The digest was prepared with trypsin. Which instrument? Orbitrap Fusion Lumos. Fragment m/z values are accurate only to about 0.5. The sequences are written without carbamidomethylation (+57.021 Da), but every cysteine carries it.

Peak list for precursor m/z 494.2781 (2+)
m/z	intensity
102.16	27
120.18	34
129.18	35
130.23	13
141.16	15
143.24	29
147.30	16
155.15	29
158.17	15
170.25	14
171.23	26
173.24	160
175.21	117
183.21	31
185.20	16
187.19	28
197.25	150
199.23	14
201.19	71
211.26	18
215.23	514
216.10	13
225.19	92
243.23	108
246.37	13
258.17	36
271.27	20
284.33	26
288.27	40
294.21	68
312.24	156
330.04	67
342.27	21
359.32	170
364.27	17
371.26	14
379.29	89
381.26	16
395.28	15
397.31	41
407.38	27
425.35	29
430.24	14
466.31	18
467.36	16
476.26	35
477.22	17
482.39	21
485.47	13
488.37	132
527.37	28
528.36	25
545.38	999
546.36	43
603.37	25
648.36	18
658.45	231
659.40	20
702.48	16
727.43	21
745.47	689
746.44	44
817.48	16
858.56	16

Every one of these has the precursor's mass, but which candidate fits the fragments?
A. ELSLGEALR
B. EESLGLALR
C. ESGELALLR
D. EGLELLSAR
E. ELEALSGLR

A, peptide ELSLGEALR.

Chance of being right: 0.99
Annotated peaks:
545.38 → y5
745.47 → y7
215.23 → a2
658.45 → y6
359.32 → y3
312.24 → b3-H2O
488.37 → y4
175.21 → y1
243.23 → b2
225.19 → b2-H2O
746.44 → y7 M+1
546.36 → y5 M+1
288.27 → y2
425.35 → b4-H2O
527.37 → y5-H2O
102.16 → a1
727.43 → y7-H2O
342.27 → y3-NH3
482.39 → b5-H2O
659.40 → y6 M+1